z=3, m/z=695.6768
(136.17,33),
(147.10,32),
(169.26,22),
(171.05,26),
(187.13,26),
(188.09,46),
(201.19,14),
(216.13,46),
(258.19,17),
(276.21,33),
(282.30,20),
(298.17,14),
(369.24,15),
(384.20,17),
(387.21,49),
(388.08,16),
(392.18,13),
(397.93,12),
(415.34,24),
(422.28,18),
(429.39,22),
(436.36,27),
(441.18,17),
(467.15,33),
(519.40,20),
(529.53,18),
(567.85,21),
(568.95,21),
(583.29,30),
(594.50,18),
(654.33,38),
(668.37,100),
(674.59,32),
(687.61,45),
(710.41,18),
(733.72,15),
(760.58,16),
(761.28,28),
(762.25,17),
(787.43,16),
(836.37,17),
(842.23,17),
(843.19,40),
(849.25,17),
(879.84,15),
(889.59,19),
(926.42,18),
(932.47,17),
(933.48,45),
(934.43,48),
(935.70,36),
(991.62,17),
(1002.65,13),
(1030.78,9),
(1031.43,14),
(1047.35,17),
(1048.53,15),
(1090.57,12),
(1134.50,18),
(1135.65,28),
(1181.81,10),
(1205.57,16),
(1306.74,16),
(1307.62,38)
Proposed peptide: NTGEYTITASNPFGIKDEK
Match confidence: 0.99
Formula: C91H141N23O33
Calculated monoisotopic mass: 2084.0062 Da
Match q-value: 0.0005
Order taken from the database: N1-T2, G3-T6, S10-N11, F13-I15, K16-D17
Peak annotations: 136.17 [imm Y], 147.10 [y1], 188.09 [a2], 216.13 [b2], 258.19 [y2-H2O], 276.21 [y2], 384.20 [b4-H2O], 436.36 [y12(3+)], 467.15 [b9-H2O(2+) or y8(2+)], 519.40 [y4], 567.85 [y10(2+) or b11-H2O(2+)], 594.50 [y11-H2O(2+)], 654.33 [y12(2+)], 710.41 [y13(2+)], 761.28 [b7-H2O or y14(2+)], 836.37 [y7], 933.48 [y8], 935.70 [y17(2+)], 1134.50 [y10], 1205.57 [y11], 1306.74 [y12]

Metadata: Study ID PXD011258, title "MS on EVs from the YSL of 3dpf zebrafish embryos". The sample derives from Danio rerio. Sample conditions: material: extracellular vesicles. The sample was digested using trypsin. Measured on LTQ Orbitrap (HCD). Fragment m/z values are accurate only to about 0.5.